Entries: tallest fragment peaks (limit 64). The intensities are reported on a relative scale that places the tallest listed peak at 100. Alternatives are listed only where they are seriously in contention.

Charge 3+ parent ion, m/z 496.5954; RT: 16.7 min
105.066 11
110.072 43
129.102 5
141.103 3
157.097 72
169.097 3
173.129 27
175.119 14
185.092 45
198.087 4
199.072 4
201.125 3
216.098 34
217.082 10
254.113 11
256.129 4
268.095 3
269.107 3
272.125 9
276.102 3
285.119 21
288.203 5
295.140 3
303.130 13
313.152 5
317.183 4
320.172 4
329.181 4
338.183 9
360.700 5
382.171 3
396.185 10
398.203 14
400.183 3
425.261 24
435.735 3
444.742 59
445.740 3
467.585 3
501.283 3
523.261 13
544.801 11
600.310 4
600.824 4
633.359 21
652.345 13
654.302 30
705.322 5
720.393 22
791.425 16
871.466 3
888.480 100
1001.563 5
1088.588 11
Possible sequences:
#1 SPSQSLPASHAHLR (99%)
PTMs: none
Elemental formula: C63H102N22O20
Calculated monoisotopic mass: 1486.7641 Da
Precursor error: +0.2 ppm
Matched intensity: 84%
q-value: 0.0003
Organism: Homo sapiens
Measured neutral mass: 1486.764 Da
Identified fragments: y8 = 888.480 | a2 = 157.097 | y8^2 = 444.742 | b2 = 185.092 | immonium H = 110.072 | internal-SQ = 216.098 | internal-SL-28 = 173.129 | y3 = 425.261 | y6 = 720.393 | y5 = 633.359 | internal-SQS-18 = 285.119 | y7 = 791.425 | y1 = 175.119 | y12^2 = 652.345 | b11-18^2 = 523.261 | internal-SQS = 303.130 | y10 = 1088.588 | y10^2 = 544.801 | b3-18 = 254.113 | b3 = 272.125 | y6^2 = 360.700 | y9 = 1001.563 | internal-PSQ = 313.152 | y2 = 288.203 | internal-PAS = 256.129 | y5^2 = 317.183 | internal-QSL = 329.181 | internal-SQ-18 = 198.087 | b4-18 = 382.171 | internal-SL = 201.125 | y8-18^2 = 435.735 | internal-PA-28 = 141.103 | internal-PA = 169.097 | internal-PSQ-18 = 295.140 | y9^2 = 501.283 | y13^3 = 467.585 | b4 = 400.183

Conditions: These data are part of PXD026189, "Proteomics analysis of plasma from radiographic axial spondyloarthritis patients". The sample was obtained from Homo sapiens. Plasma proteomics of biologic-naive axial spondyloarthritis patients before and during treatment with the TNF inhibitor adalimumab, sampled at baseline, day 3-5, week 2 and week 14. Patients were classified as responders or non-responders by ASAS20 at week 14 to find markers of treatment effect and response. Proteins were digested with trypsin. The spectra were recorded on Q Exactive HF.